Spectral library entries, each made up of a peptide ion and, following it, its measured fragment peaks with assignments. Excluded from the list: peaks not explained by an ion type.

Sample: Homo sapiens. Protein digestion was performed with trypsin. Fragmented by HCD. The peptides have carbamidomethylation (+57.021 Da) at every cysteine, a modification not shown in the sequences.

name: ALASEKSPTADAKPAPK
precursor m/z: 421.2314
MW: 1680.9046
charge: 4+
129.10=100 "y1-H2O",
157.13=51 "a2",
244.16=47 "y2",
412.25=31 "y4",
185.13=15 "b2",
147.11=10 "y1",
226.15=10 "y2-H2O",
996.55=4 "y10+i",
1082.59=4 "y11",
315.20=4 "y3",
385.17=4 "int PTAD",
995.55=4 "y10",
797.45=4 "y8",
898.50=4 "y9",
130.09=4 "y1-NH3",
726.41=3 "y7",
541.80=2 "y11(2+)",
363.71=2 "y7(2+)"
Confidence in the match: 99%

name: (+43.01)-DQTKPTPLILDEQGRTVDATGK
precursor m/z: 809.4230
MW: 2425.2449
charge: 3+
956.51=100 "y18(2+)+i",
956.01=72 "y18(2+)",
856.97=33 "y16(2+)",
287.10=20 "b2",
388.15=16 "b3",
230.15=16 "int TK",
376.22=15 "y4",
204.13=11 "y2",
803.75=10 "p-NH3(3+)",
1276.61=10 "y12",
947.01=9 "y18-H2O(2+)",
1020.06=9 "y19(2+)",
1026.03=8 "b18(2+)",
305.18=7 "y3",
1162.59=7 "y11+i",
1161.58=6 "y11",
360.15=6 "a3",
904.48=4 "y9",
907.49=4 "y17(2+)",
212.14=4 "int TK-H2O",
345.14=4 "int DATG",
581.80=3 "y11(2+)+i",
211.14=3 "int PL",
695.35=3 "y13(2+)",
581.29=3 "y11(2+)",
498.23=3 "b4-H2O",
409.24=3 "int PTPL",
1015.51=3 "y10-NH3",
358.21=2 "y4-H2O",
898.47=2 "y17-H2O(2+)",
230.11=2 "int QT",
183.15=2 "int PL-CO",
186.12=1 "y2-H2O"
Confidence in the match: 99%

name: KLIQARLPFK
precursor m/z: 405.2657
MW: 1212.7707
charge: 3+
84.08=100 "K-NH3 immonium",
129.10=58 "y1-H2O",
86.10=35 "L/I immonium",
130.09=23 "y1-NH3",
147.11=22 "y1",
859.51=21 "y7",
486.80=20 "y8(2+)",
543.35=19 "y9(2+)",
399.59=19 "p-NH3(3+)",
199.18=15 "int LI-CO",
120.08=13 "F immonium",
731.46=12 "y6",
430.26=6 "y7(2+)",
356.20=5 "int QAR",
347.22=5 "b6-NH3(2+)",
225.16=5 "b2-NH3",
469.29=5 "int IQAR",
391.23=4 "y3",
842.49=4 "y7-NH3",
101.07=4 "Q immonium",
227.18=4 "int LI",
412.28=3 "b7(2+)",
806.52=3 "b7-NH3",
101.11=3 "a1",
84.04=3 "Q-NH3 immonium",
242.15=3 "int IQ",
421.75=3 "y7-NH3(2+)",
534.84=2 "y9-NH3(2+)",
355.74=2 "b6(2+)",
169.13=2 "b3-H2O(2+)",
242.19=2 "b2",
460.81=2 "b8(2+)",
294.18=2 "y2",
452.29=2 "b8-NH3(2+)",
525.83=2 "b9-NH3(2+)",
224.18=2 "b2-H2O",
972.60=2 "y8",
355.27=1 "b3"
Confidence in the match: 99%

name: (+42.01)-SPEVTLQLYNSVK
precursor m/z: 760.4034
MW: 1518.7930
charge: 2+
338.13=100 "b3-H2O",
1065.59=69 "y9",
209.09=65 "b2-H2O",
437.20=41 "b4-H2O",
964.55=33 "y8",
851.46=30 "y7",
1164.66=27 "y10",
538.25=25 "b5-H2O",
610.32=25 "y5",
1293.70=25 "y11",
723.40=21 "y6",
136.08=19 "Y immonium",
447.26=17 "y4",
242.15=13 "int LQ",
751.90=12 "p-H2O(2+)+i",
147.11=11 "y1",
834.44=11 "y7-NH3",
751.40=10 "p-H2O(2+)",
892.47=9 "b8-H2O",
333.21=9 "y3",
227.10=8 "b2",
129.10=6 "y1-H2O",
651.34=6 "b6-H2O",
1276.70=5 "y11-H2O+i",
1275.69=5 "y11-H2O",
199.11=5 "a2",
246.18=5 "y2",
130.09=5 "y1-NH3",
201.12=4 "int VT",
356.14=4 "b3",
343.20=4 "int TLQ",
456.28=3 "int TLQL",
833.44=3 "y7-H2O",
326.17=3 "int PEV",
668.36=3 "int PEVTLQ",
278.11=3 "int YN",
430.23=3 "y4-NH3",
355.23=3 "int LQL",
1047.58=3 "y9-H2O",
391.20=2 "int LYN"
Confidence in the match: 99%

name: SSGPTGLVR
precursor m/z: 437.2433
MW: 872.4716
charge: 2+
545.34=100 "y5",
699.41=88 "y7",
444.29=84 "y4",
642.39=51 "y6",
321.70=49 "y6(2+)",
175.12=30 "y1",
147.08=29 "a2",
127.09=18 "int GP-CO",
214.08=17 "b3-H2O",
157.06=16 "b2-H2O",
175.07=14 "b2",
155.08=13 "int GP",
387.27=12 "y3",
341.20=11 "y7-H2O(2+)",
274.19=10 "y2",
264.17=10 "y5-H2O(2+)",
786.45=9 "y8",
171.11=9 "int GL",
199.11=8 "int PT",
256.13=7 "int GPT",
527.33=6 "y5-H2O",
682.39=6 "y7-NH3",
257.16=6 "y2-NH3",
624.38=5 "y6-H2O",
681.40=5 "y7-H2O",
158.09=4 "y1-NH3",
768.43=4 "y8-H2O",
312.69=4 "y6-H2O(2+)",
384.72=3 "y8-H2O(2+)",
238.12=3 "int GPT-H2O",
369.21=3 "int PTGL",
427.27=2 "y4-NH3",
625.37=2 "y6-NH3",
272.16=2 "int TGL",
528.31=2 "y5-NH3",
181.10=2 "int PT-H2O",
143.12=2 "int GL-CO",
350.21=2 "y7(2+)",
145.06=2 "int SG",
370.24=2 "y3-NH3",
254.15=2 "int TGL-H2O",
468.28=2 "int PTGLV"
Confidence in the match: 99%